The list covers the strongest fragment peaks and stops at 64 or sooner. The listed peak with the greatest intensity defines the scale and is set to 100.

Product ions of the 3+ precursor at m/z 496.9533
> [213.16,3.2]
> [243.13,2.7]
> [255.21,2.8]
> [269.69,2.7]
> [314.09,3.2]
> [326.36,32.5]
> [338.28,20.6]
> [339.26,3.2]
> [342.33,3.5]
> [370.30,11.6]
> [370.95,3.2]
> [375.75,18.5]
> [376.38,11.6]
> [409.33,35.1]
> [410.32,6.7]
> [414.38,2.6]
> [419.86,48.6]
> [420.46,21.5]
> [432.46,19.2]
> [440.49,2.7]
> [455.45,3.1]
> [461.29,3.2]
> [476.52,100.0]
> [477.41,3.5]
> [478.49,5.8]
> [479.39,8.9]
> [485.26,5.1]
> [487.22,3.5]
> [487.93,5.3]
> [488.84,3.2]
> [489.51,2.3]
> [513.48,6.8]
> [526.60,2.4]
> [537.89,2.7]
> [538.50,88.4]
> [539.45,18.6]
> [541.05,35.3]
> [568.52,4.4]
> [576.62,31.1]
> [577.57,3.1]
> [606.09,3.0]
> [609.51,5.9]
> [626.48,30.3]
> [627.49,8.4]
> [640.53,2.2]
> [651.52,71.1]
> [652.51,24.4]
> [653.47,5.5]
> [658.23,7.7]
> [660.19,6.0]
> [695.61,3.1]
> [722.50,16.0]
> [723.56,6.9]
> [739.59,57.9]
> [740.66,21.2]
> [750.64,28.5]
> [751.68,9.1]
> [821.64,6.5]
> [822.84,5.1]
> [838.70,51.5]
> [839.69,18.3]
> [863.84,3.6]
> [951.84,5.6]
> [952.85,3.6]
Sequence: VANEVLIVIEAYR, near certain
Chemical formula: C68H113N17O20
Error: +2.2 ppm
Share of listed intensity explained: 81%
Observed mass: 1487.838 Da
Order not shown by the fragments: N3-E4, Y12-R13
Explained peaks: b9^2+ = 476.52; y4 or y9^2+ = 538.50; y5 = 651.52; b7 = 739.59; b8 = 838.70; b8^2+ = 419.86; b10^2+ = 541.05; y3 = 409.33; y5^2+ = 326.36; b11^2+ = 576.62; b6 = 626.48; y6 = 750.64; y5 M+1 = 652.51; b7 M+1 = 740.66; y2 = 338.28; y7^2+ = 432.46; y6^2+ = 375.75; b8 M+1 = 839.69; b7^2+ = 370.30; y6 M+1 = 751.68; b6 M+1 = 627.49; b5 = 513.48; y3 M+1 = 410.32; b8-NH3 = 821.64; y11^2+ = 660.19; b6-NH3 = 609.51; b9 = 951.84; b9 M+1 = 952.85; y12^2+ = 695.61; b4 = 414.38

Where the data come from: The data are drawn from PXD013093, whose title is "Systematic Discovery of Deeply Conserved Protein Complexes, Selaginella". The sample was taken from Selaginella moellendorffii. Experimental condition: run type: fraction series; material: green tissue; extract: native protein extract, size exclusion chromatography; fraction: SEC fraction 26. The peptides come from proteins digested with trypsin. Instrument | Orbitrap Fusion Lumos. Fragment masses are of low resolution, good to about 0.5 m/z.